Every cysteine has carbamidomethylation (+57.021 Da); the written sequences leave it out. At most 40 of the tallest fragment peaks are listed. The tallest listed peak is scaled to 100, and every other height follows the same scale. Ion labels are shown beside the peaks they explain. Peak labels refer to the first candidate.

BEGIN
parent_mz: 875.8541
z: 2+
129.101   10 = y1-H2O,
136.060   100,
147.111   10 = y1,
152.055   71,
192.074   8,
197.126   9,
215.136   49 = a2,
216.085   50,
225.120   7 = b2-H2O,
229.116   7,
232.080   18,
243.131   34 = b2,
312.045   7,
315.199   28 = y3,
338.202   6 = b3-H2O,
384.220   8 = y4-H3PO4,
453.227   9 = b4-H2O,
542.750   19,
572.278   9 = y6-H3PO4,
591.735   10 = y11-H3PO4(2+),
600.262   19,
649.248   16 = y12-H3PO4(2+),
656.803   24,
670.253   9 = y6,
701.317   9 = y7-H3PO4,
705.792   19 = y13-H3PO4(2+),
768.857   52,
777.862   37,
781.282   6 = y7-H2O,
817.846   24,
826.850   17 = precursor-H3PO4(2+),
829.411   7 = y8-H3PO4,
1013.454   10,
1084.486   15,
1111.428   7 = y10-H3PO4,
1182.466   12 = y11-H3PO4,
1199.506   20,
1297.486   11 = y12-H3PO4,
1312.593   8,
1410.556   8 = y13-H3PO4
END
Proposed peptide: EIIDAS(+79.97)DKEGMS(+79.97)PAK
Reliability: 99%
Competing matches: none
Molecular formula: C66H113N17O32P2S
Theoretical neutral mass: 1749.6933 Da
Bond coverage: 4 of 14
Protein match: Serine/threonine-protein kinase PRP4 homolog (PRP4K, Q13523)
Position in protein: 82-96
Observed mass: 1749.694 Da

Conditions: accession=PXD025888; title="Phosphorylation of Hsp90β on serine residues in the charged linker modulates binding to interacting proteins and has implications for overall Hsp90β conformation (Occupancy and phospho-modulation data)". The sample was prepared from Homo sapiens. Instrument used: Orbitrap Fusion.